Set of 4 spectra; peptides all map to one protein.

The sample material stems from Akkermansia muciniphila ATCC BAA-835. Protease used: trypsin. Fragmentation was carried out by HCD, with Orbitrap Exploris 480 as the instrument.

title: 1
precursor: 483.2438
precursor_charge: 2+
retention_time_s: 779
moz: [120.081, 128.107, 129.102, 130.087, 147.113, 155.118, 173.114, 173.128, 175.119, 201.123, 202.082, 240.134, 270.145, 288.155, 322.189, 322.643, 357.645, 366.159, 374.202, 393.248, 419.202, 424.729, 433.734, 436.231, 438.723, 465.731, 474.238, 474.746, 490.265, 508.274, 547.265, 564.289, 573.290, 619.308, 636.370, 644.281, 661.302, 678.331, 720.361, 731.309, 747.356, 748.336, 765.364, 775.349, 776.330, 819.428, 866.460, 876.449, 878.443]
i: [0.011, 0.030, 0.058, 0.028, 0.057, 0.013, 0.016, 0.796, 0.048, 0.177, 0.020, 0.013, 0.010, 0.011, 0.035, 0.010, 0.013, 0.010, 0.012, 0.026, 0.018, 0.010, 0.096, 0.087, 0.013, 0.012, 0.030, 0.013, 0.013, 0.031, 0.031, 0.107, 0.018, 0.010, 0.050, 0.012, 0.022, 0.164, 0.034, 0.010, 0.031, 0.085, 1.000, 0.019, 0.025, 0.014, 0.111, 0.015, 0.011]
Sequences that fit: {"SLSNQNFR": "firm"}
Assigned peaks: 175.119: y1, 322.189: y2, 436.231: y3, 564.289: y4, 678.331: y5, 765.364: y6, 878.443: y7, 201.123: b2, 288.155: b3, 419.202: y3-NH3, 547.265: y4-NH3, 661.302: y5-NH3, 747.356: y6-H2O, 748.336: y6-NH3, 270.145: b3-H2O, 173.128: a2, 474.238: p-H2O^2, 202.082: SN internal, 120.081: Imm-F
Likely co-fragmented peptide: VTEKDFVK, 2+, precursor 483.27. Ions: 147.113: y1, 393.248: y3, 508.274: y4, 573.290: b5, 636.370: y5, 720.361: b6, 819.428: b7, 866.460: y7

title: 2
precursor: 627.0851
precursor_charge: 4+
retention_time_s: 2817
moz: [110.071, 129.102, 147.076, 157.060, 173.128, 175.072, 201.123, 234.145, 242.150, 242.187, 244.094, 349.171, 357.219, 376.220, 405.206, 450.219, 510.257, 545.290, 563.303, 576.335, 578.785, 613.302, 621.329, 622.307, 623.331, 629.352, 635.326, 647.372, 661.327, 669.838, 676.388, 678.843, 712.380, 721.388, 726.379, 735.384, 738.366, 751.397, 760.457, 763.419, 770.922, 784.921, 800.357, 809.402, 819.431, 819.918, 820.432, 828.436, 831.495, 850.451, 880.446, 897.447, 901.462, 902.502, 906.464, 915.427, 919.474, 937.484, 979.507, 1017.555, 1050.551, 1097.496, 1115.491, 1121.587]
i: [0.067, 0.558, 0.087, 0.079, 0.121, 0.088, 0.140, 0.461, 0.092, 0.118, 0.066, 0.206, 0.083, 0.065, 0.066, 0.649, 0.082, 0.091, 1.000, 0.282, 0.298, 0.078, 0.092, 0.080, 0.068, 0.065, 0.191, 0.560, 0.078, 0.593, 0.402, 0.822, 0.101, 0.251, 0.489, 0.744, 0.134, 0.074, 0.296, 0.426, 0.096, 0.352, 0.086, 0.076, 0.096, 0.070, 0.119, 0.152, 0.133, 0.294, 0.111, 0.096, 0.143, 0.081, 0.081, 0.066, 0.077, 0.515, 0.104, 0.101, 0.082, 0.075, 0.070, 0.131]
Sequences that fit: {"LKDLGDVYHDISLVSSSLLTDSK": "firm"}
Assigned peaks: 234.145: y2, 349.171: y3, 450.219: y4, 563.303: y5, 676.388: y6, 763.419: y7, 850.451: y8, 937.484: y9, 242.187: b2, 578.785: b10^2, 635.326: b11^2, 678.843: b12^2, 735.384: b13^2, 784.921: b14^2, 828.436: b15^2, 129.102: y1-H2O, 545.290: y5-H2O, 919.474: y9-H2O, 669.838: b12-H2O^2, 726.379: b13-H2O^2, 819.431: b15-H2O^2, 819.918: b15-NH3^2, 906.464: b17-H2O^2, 147.076: SS-CO internal, 157.060: SS-H2O internal, 173.128: IS-CO internal, 175.072: SS internal, 201.123: IS internal, 110.071: Imm-H
Likely co-fragmented peptide: AGLPDSPILDAAIATVQTK, 3+, precursor 627.68. Ions: 242.150: b3, 376.220: y3, 576.335: y5, 647.372: y6, 751.397: b8, 760.457: y7, 831.495: y8, 979.507: b10, 1017.555: y10, 1050.551: b11, 1121.587: b12

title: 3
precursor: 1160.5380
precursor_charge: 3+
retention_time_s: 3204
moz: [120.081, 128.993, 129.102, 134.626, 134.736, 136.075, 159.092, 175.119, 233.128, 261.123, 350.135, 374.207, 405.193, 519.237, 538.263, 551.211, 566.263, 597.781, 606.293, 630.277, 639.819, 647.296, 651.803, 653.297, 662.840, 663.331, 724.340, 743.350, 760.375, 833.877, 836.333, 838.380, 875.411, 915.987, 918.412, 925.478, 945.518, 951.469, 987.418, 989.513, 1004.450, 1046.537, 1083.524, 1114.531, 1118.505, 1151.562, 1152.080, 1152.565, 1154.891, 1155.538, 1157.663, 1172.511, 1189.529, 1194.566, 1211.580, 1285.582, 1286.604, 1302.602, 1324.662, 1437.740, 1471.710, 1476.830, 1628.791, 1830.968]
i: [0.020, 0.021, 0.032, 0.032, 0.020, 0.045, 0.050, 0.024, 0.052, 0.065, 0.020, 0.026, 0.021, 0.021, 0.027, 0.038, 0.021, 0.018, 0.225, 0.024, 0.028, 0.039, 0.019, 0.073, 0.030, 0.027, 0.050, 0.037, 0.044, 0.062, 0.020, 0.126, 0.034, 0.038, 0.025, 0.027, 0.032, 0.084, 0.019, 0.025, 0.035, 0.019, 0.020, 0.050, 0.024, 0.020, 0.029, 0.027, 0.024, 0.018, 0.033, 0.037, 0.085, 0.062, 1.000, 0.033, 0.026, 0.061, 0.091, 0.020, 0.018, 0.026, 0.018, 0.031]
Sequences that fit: {"FAWNQLDENALSNYGESCLIPYLNASYNNR": "firm"}
Assigned peaks: 175.119: y1, 566.263: y4, 653.297: y5, 724.340: y6, 838.380: y7, 951.469: y8, 1114.531: y9, 1211.580: y10, 606.293: y10^2, 1324.662: y11, 662.840: y11^2, 1437.740: y12, 405.193: b3, 519.237: b4, 647.296: b5, 760.375: b6, 875.411: b7, 1004.450: b8, 1118.505: b9, 1189.529: b10, 1302.602: b11, 1194.566: y10-NH3, 597.781: y10-NH3^2, 630.277: b5-NH3, 743.350: b6-NH3, 987.418: b8-NH3, 1172.511: b10-NH3, 1285.582: b11-NH3, 233.128: PY-CO internal, 261.123: PY internal, 350.135: YGE internal, 374.207: IPY internal, 120.081: Imm-F, 136.075: Imm-Y, 159.092: Imm-W

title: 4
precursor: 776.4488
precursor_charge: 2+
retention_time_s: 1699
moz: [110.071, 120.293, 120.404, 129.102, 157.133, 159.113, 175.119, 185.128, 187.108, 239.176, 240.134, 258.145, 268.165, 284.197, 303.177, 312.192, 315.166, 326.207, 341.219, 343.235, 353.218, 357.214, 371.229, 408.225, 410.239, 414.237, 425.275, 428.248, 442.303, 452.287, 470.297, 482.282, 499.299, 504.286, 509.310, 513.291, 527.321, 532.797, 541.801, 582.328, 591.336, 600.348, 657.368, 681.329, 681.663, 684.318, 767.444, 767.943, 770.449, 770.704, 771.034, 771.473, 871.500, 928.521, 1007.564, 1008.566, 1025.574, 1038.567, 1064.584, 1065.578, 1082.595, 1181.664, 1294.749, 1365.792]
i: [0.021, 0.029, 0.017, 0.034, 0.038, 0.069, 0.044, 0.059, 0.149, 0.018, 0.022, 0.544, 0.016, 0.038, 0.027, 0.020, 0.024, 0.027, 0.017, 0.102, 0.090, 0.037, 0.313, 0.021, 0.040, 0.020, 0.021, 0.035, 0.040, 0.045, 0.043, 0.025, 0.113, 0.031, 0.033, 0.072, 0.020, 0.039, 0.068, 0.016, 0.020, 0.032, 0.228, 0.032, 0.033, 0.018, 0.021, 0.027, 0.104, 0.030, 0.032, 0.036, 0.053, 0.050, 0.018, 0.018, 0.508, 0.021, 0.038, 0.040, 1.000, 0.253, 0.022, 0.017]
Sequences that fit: {"SVALVGPGTIGTPVGAR": "firm"}
Assigned peaks: 175.119: y1, 303.177: y3, 499.299: y5, 600.348: y6, 657.368: y7, 770.449: y8, 871.500: y9, 928.521: y10, 1025.574: y11, 513.291: y11^2, 1082.595: y12, 541.801: y12^2, 1181.664: y13, 591.336: y13^2, 1294.749: y14, 1365.792: y15, 187.108: b2, 258.145: b3, 371.229: b4, 470.297: b5, 527.321: b6, 1007.564: y11-H2O, 504.286: y11-H2O^2, 1064.584: y12-H2O, 1065.578: y12-NH3, 532.797: y12-H2O^2, 240.134: b3-H2O, 353.218: b4-H2O, 452.287: b5-H2O, 509.310: b6-H2O, 159.113: a2, 343.235: a4, 442.303: a5, 767.444: p-H2O^2, 157.133: AL-CO internal, 185.128: AL internal, 284.197: VAL internal, 341.219: ALVG internal, 767.943: p-H2O^2 13C, 1008.566: y11-H2O 13C

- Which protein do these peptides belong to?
  Verru_Chthon cassette protein A (Amuc_0172, B2ULX2).

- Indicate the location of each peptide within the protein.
  SLSNQNFR (161-168), SVALVGPGTIGTPVGAR (169-185), LKDLGDVYHDISLVSSSLLTDSK (297-319), FAWNQLDENALSNYGESCLIPYLNASYNNR (503-532).

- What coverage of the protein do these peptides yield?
  Covered residues: 78/1299 (6%).